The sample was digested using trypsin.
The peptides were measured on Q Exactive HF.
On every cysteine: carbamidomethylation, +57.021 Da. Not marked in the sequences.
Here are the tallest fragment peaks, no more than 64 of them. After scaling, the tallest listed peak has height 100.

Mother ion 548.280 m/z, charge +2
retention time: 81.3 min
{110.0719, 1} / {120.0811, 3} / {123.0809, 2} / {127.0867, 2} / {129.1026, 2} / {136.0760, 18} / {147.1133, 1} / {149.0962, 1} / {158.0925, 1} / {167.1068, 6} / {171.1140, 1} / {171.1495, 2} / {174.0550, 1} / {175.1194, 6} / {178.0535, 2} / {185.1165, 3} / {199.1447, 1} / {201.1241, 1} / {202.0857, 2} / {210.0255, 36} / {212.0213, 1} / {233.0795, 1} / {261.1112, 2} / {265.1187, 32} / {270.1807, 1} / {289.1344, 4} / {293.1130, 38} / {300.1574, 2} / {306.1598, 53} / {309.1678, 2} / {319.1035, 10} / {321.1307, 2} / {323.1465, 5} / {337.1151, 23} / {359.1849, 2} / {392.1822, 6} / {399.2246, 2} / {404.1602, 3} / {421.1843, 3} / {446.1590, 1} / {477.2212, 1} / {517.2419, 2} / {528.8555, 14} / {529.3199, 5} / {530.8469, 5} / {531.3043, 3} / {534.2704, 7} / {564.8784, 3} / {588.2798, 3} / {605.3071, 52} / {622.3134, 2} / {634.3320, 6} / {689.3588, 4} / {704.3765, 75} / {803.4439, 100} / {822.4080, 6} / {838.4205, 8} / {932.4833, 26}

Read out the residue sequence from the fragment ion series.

For the precursor at m/z 548.280 in charge state 2+, the neutral mass is 1094.545 Da.

In the y series, reading runs from the C-terminus and begins at water plus a proton (19.018):
y1 175.1194: +156.1016 = R
y2 306.1598: +131.0404 = M
y3 421.1843: +115.0245 = D
y4 534.2704: +113.0861 = L/I
y5 605.3071: +71.0367 = A
y6 704.3765: +99.0694 = V
y7 803.4439: +99.0674 = V
y8 932.4833: +129.0394 = E
The gap from the last y ion to the whole peptide (MH+) is 163.07, which corresponds to Y

Reading from the N-terminal end, the b series starts at a proton (1.007):
b2 293.1130: +292.1057 = a gap that fits E + Y (order open)
b3 392.1822: +99.0692 = V

The peptide comes out as YEVVALDMR, calculated mass 1094.543 Da. The masses do not tell L from I, so that choice is not read from the ladders.

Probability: 99%
Assigned peaks:
| m/z | ion |
|---|---|
| 136.0760 | Imm-Y |
| 158.0925 | y1-NH3 |
| 171.1140 | internal VA |
| 171.1495 | internal VV-CO |
| 175.1194 | y1 |
| 199.1447 | internal VV |
| 265.1187 | a2 |
| 270.1807 | internal VVA |
| 289.1344 | y2-NH3 |
| 293.1130 | b2 |
| 300.1574 | internal ALD |
| 306.1598 | y2 |
| 392.1822 | b3 |
| 399.2246 | internal EVVA |
| 404.1602 | y3-NH3 |
| 421.1843 | y3 |
| 517.2419 | y4-NH3 |
| 534.2704 | y4 |
| 588.2798 | y5-NH3 |
| 605.3071 | y5 |
| 704.3765 | y6 |
| 803.4439 | y7 |
| 932.4833 | y8 |